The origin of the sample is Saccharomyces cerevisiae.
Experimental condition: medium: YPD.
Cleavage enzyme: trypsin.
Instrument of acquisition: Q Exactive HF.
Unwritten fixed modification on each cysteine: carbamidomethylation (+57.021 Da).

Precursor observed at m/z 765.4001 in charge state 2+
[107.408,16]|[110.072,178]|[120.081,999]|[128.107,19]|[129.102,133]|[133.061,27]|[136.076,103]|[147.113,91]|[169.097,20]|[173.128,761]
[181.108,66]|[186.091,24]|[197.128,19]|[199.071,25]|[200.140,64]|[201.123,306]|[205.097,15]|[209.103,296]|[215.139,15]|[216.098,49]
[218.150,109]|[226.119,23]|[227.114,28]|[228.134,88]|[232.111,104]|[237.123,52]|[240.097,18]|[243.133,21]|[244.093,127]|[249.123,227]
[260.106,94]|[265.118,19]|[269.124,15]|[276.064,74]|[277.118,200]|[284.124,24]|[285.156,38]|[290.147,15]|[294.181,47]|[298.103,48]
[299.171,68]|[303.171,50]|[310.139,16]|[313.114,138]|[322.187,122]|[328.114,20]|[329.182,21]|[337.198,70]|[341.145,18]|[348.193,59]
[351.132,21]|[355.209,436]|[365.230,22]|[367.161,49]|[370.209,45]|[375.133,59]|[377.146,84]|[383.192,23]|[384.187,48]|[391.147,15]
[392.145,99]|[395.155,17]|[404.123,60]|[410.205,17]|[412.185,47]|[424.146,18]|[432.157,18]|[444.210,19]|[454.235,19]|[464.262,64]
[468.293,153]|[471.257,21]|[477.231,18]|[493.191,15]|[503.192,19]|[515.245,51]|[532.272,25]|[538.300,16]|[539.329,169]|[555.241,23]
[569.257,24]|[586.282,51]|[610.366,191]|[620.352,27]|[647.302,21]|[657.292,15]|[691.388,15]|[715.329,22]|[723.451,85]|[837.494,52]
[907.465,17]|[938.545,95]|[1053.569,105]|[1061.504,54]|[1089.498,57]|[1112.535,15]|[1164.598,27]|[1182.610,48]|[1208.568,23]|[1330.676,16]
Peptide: SLFEDTNLAAIHAK
Est. probability: 99%
Close rivals: n/a
Chemical formula: C68H108N18O22
Precursor mass error: -1.9 ppm
Bonds covered: 12 of 13
Species: Saccharomyces cerevisiae
Stretches of unproven order: S1-L2
Marked peaks: H immonium = 110.072, F immonium = 120.081, y1-H2O = 129.102, y1 = 147.113, a2 = 173.128, internal HA-CO = 181.108, y2-H2O = 200.140, b2 = 201.123, internal HA = 209.103, internal TN = 216.098, y2 = 218.150, internal NL = 228.134, internal FE-CO = 249.123, internal FE = 277.118, internal NLA = 299.171, internal AIH = 322.187, internal TNL = 329.182, y3-H2O = 337.198, b3 = 348.193, y3 = 355.209, internal NLAA = 370.209, internal FED = 392.145, internal DTNL = 444.210, y4 = 468.293, b4 = 477.231, internal FEDT = 493.191, y5 = 539.329, y6 = 610.366, y7 = 723.451, y8 = 837.494, y9 = 938.545, y10 = 1053.569, y11-H2O = 1164.598, y11 = 1182.610